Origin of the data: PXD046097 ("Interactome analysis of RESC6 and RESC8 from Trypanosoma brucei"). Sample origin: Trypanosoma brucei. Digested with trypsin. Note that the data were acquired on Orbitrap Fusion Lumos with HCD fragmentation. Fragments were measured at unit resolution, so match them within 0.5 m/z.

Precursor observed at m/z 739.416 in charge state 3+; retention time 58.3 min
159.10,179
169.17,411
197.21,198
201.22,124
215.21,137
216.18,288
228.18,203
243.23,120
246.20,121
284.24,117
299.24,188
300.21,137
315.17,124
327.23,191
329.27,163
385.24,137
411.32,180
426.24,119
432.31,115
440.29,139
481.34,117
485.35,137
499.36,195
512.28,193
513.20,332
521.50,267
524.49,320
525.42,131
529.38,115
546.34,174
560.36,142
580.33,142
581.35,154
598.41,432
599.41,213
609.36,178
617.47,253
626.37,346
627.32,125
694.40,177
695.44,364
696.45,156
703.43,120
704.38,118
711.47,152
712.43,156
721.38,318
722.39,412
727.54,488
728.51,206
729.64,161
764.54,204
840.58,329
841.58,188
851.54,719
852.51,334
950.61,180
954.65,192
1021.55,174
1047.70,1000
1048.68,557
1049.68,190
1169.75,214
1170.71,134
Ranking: {"KGLSIVELNSQPVSFANLTAK": 0.99}
Modified residues: none; Molecular formula: C99H166N26O31; Calculated mass: 2215.2212 Da; Backbone bonds with an ion: 14 of 20; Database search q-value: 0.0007; Protein match: Uncharacterized protein (Tb07.27E10.630, Q57ZF7); Location: 314-334; Protein's organism: Trypanosoma brucei; Precursor neutral mass: 2215.226 Da; Residues the ladder does not order: K1-L3, S4-I5, L18-K21
Explained peaks: y10 (1047.70) | y8 (851.54) | y10 isotope (1048.68) | b7 (727.54) | b6 (598.41) | b2-NH3 (169.17) | y8 isotope (852.51) | b8 (840.58) | y10²⁺ (524.49) | b10²⁺ (521.50) | y6 (617.47) | b11 (1169.75) | b7 isotope (728.51) | y7 (764.54) | b5 (499.36) | b9 (954.65) | b3 (299.24) | b8 isotope (841.58) | y9 (950.61) | y5 (546.34) | b11 isotope (1170.71) | y2-NH3 (201.22) | b5-H2O (481.34) | y5-NH3 (529.38) | y4 (432.31)